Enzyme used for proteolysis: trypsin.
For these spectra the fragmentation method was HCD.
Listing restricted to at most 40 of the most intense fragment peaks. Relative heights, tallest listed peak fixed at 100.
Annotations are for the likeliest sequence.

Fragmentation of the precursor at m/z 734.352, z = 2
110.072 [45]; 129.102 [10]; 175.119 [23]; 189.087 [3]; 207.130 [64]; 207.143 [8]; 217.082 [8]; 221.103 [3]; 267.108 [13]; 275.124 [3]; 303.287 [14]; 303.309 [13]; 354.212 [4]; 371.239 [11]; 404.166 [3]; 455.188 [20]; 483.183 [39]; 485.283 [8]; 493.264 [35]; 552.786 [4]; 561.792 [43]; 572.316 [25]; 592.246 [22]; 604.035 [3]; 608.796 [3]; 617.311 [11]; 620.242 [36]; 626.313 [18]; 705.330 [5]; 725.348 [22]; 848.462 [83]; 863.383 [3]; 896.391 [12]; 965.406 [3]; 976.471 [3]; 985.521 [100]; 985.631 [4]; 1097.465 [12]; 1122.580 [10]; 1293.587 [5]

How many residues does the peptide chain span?
12 residues.

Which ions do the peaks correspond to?
110.072 (imm. H), 175.119 (y1), 189.087 (a2), 217.082 (b2), 267.108 (int. EH), 275.124 (int. HH), 354.212 (y3-NH3), 371.239 (y3), 404.166 (int. EHH), 455.188 (a4), 483.183 (b4), 485.283 (y4), 493.264 (y8^2), 552.786 (y9-H2O^2), 561.792 (y9^2), 572.316 (y5), 592.246 (a5), 617.311 (y10-H2O^2), 620.242 (b5), 626.313 (y10^2), 725.348 (prec-H2O^2), 848.462 (y7), 896.391 (b7), 965.406 (b8-H2O), 985.521 (y8), 1097.465 (b9), 1122.580 (y9), 1293.587 (b11)

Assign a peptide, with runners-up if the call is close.
SEEHHLYSNPVR
Probability correct: 0.99